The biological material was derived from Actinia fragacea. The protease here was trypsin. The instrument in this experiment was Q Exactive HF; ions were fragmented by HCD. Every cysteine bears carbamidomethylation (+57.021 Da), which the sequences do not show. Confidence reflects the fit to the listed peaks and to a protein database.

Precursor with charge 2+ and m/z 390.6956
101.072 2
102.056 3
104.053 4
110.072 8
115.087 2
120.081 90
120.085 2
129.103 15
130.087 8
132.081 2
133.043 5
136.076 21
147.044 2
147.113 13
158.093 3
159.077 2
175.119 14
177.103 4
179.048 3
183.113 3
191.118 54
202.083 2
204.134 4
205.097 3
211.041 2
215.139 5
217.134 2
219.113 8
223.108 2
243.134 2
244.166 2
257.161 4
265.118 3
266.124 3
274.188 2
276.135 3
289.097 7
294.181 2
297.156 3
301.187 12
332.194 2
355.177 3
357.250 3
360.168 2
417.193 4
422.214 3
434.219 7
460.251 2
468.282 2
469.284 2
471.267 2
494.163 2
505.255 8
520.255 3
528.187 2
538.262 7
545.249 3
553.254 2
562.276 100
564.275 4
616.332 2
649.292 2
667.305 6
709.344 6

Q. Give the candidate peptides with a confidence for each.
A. AFGACVR - high

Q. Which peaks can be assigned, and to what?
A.
imm(F) 120.081
imm(C(cam)) 133.043
y1-NH3+ 158.093
y1+ 175.119
FG-CO internal 177.103
a2+ 191.118
FG internal 205.097
b2+ 219.113
y2-NH3+ 257.161
y2+ 274.188
b3+ 276.135
GAC internal 289.097
y6++ 355.177
y3-NH3+ 417.193
y3+ 434.219
y4+ 505.255
y5-NH3+ 545.249
y5+ 562.276
y6+ 709.344

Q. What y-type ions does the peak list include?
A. y1, y2, y3, y4, y5 and y6.

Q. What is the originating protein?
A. Serine/arginine repetitive matrix protein 1-like isoform X1 (LOC116296923, A0A6P8I8B3, Actinia tenebrosa), residues 131 to 137.

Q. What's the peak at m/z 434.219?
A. The ion at m/z 434.219 is y3+, corresponding to the last 3 residues (CVR), charge 1+.